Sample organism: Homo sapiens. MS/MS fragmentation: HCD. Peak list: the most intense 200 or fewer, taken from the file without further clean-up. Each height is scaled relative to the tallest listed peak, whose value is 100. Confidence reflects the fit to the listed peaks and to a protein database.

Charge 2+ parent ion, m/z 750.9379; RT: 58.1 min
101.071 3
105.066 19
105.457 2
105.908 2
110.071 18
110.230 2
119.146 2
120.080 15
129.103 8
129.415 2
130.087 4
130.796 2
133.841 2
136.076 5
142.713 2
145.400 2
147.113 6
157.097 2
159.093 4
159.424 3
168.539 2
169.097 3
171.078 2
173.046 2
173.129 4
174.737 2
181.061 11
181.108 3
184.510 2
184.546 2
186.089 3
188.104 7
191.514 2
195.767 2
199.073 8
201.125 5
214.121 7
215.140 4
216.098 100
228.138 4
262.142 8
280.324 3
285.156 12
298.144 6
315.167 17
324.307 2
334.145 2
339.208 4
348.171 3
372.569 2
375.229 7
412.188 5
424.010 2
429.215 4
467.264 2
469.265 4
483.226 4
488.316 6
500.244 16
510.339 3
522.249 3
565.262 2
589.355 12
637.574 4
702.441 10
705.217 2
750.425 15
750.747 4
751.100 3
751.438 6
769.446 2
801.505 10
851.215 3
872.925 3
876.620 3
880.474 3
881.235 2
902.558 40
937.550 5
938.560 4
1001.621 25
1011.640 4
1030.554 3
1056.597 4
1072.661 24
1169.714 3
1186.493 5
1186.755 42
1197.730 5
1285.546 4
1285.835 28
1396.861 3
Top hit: SQVNAVTVLTLLDK - confident, 99%
PTMs: none
Chemical formula: C66H117N17O22
Calculated mass: 1499.8559 Da
Explained intensity: 54%
From protein: Caveolae-associated protein 2 (CAVIN2, O95810)
Protein positions: 51-64
Organism: Homo sapiens
Precursor neutral mass: 1499.861 Da
Ion assignments: 101.071 [Imm-Q] | 129.103 [y1-H2O] | 130.087 [y1-NH3] | 147.113 [y1] | 173.129 [internal VT-CO] | 186.089 [internal NA] | 188.104 [a2] | 199.073 [b2-NH3] | 201.125 [internal VT] | 214.121 [internal VN] | 215.140 [internal LT] | 216.098 [b2] | 262.142 [y2] | 285.156 [internal VNA] | 298.144 [b3-NH3] | 315.167 [b3] | 375.229 [y3] | 412.188 [b4-NH3] | 429.215 [b4] | 483.226 [b5-NH3] | 488.316 [y4] | 500.244 [b5] | 589.355 [y5] | 702.441 [y6] | 801.505 [y7] | 902.558 [y8] | 1001.621 [y9] | 1072.661 [y10]